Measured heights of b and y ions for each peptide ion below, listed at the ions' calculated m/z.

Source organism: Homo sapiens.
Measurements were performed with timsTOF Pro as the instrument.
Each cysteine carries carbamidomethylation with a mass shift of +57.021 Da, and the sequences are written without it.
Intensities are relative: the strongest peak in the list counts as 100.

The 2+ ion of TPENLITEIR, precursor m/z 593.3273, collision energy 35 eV
288.203 ... 29 y2
417.246 ... 52 y3
442.193 ... 30 b4
518.293 ... 90 y4
555.277 ... 39 b5
631.377 ... 100 y5
744.461 ... 38 y6
858.504 ... 46 y7
987.547 ... 22 y8
1084.600 ... 29 y9

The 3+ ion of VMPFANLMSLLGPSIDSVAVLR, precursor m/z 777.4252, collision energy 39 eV
387.271 ... 62 y3
458.309 ... 68 y4
528.806 ... 78 y10²⁺
546.274 ... 22 b5
557.317 ... 89 y11²⁺
557.377 ... 75 y5
644.409 ... 44 y6
759.436 ... 67 y7
773.401 ... 100 b7
872.520 ... 51 y8
904.442 ... 82 b8
959.552 ... 62 y9
991.474 ... 53 b9
1050.580 ... 66 y20²⁺
1056.605 ... 65 y10
1113.626 ... 52 y11

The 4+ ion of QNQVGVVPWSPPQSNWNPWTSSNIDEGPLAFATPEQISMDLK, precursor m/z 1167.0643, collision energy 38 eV
371.167 ... 30 b3
470.236 ... 57 b4
527.257 ... 40 b5
530.771 ... 49 y9²⁺
581.295 ... 60 y10²⁺
593.296 ... 49 y5
616.813 ... 31 y11²⁺
626.326 ... 37 b6
690.347 ... 50 y12²⁺
725.394 ... 100 b7
725.866 ... 47 y13²⁺
830.934 ... 53 y15²⁺
834.439 ... 26 y7
1008.526 ... 33 b9
1060.534 ... 38 y9
1095.558 ... 42 b10
1161.582 ... 50 y10
1182.075 ... 37 y22²⁺
1232.599 ... 6 y23²⁺
1232.619 ... 25 y11
1379.688 ... 29 y12

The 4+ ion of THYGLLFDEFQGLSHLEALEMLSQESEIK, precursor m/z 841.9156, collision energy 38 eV
538.756 ... 27 b9²⁺
572.283 ... 86 b5
605.314 ... 83 y5
685.367 ... 39 b6
733.373 ... 22 y6
804.888 ... 65 b14²⁺
820.405 ... 85 y7
832.435 ... 80 b7
873.418 ... 88 b15²⁺
933.489 ... 38 y8
947.462 ... 95 b8
994.481 ... 75 b17²⁺
1007.512 ... 94 y18²⁺
1030.000 ... 100 b18²⁺
1064.529 ... 49 y9
1071.541 ... 58 y19²⁺
1076.505 ... 21 b9
1151.063 ... 54 b20²⁺
1193.572 ... 22 y10
1216.583 ... 24 b21²⁺
1223.573 ... 61 b10
1306.656 ... 43 y11

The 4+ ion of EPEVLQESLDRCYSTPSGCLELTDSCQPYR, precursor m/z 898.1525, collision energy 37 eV
455.214 ... 86 b4
696.356 ... 32 b6
925.383 ... 70 y7
1026.431 ... 47 y8
1139.515 ... 39 y9
1140.542 ... 100 b10
1147.480 ... 59 y19²⁺

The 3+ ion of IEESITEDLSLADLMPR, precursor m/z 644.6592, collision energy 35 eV
272.172 ... 52 y2
372.177 ... 100 b3
403.212 ... 52 y3
459.209 ... 37 b4
516.296 ... 56 y4
631.323 ... 95 y5
673.340 ... 50 b6
702.360 ... 98 y6
802.383 ... 57 b7
815.444 ... 35 y7
902.476 ... 61 y8
917.410 ... 61 b8
1130.587 ... 56 y10
1259.630 ... 27 y11

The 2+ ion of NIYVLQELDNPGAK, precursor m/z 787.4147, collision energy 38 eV
372.224 ... 24 y4
391.198 ... 100 b3
486.267 ... 27 y5
490.266 ... 40 b4
601.294 ... 58 y6
603.350 ... 42 b5
714.378 ... 48 y7
731.409 ... 54 b6
843.421 ... 47 y8
971.479 ... 32 y9
973.535 ... 27 b8
1084.563 ... 22 y10
1088.562 ... 28 b9
1183.632 ... 37 y11
1346.695 ... 15 y12

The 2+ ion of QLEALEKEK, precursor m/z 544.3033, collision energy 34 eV
276.155 ... 50 y2
404.250 ... 100 y3
646.377 ... 43 y5
717.414 ... 54 y6
846.457 ... 44 y7
941.494 ... 68 b8
959.541 ... 34 y8

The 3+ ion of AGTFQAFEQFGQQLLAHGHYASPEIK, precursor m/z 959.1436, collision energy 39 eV
377.182 ... 44 b4
505.241 ... 88 b5
573.324 ... 66 y5
576.278 ... 62 b6
644.361 ... 53 y6
661.846 ... 67 y12²⁺
718.388 ... 65 y13²⁺
723.346 ... 48 b7
782.418 ... 90 y14²⁺
807.425 ... 65 y7
852.389 ... 45 b8
874.958 ... 100 y16²⁺
948.492 ... 58 y17²⁺
980.447 ... 48 b9
1012.521 ... 65 y18²⁺
1035.003 ... 91 b19²⁺
1077.042 ... 56 y19²⁺
1116.535 ... 45 b20²⁺
1127.516 ... 52 b10
1150.577 ... 35 y20²⁺
1152.053 ... 41 b21²⁺
1186.095 ... 43 y21²⁺
1250.124 ... 41 y22²⁺
1322.685 ... 83 y12

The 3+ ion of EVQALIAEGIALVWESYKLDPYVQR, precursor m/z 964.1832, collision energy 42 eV
428.214 ... 37 b4
541.298 ... 41 b5
654.382 ... 41 b6
662.362 ... 36 y5
777.389 ... 32 y6
890.473 ... 34 y7
1018.568 ... 25 y8
1083.565 ... 56 y18²⁺
1119.084 ... 100 y19²⁺
1175.626 ... 39 y20²⁺
1232.168 ... 35 y21²⁺
1268.663 ... 51 y10

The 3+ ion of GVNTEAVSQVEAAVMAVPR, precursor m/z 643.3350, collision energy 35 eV
271.140 ... 74 b3
272.172 ... 84 y2
372.188 ... 47 b4
442.277 ... 55 y4
572.267 ... 100 b6
573.318 ... 89 y5
671.336 ... 57 b7
672.386 ... 39 y6
743.423 ... 53 y7
758.368 ... 48 b8
814.460 ... 45 y8
943.503 ... 52 y9
1042.571 ... 17 y10
1256.612 ... 51 b13
1257.662 ... 24 y12

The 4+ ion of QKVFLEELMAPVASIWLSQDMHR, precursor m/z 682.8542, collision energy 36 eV
312.178 ... 88 y2
356.229 ... 70 b3
437.737 ... 50 b7²⁺
443.218 ... 47 y3
503.298 ... 20 b4
558.245 ... 33 y4
593.295 ... 100 y9²⁺
672.330 ... 90 y11²⁺
686.304 ... 45 y5
721.864 ... 76 y12²⁺
745.424 ... 35 b6
770.390 ... 58 y13²⁺
773.336 ... 32 y6
805.909 ... 64 y14²⁺
874.467 ... 64 b7
886.420 ... 58 y7
987.551 ... 73 b8
1072.499 ... 93 y8
1185.583 ... 30 y9
1272.615 ... 97 y10
1442.721 ... 39 y12

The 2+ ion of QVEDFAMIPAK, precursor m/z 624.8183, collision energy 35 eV
315.203 ... 100 y3
559.327 ... 35 y5
630.364 ... 63 y6
777.433 ... 54 y7
892.460 ... 66 y8
934.434 ... 57 b8
1021.502 ... 30 y9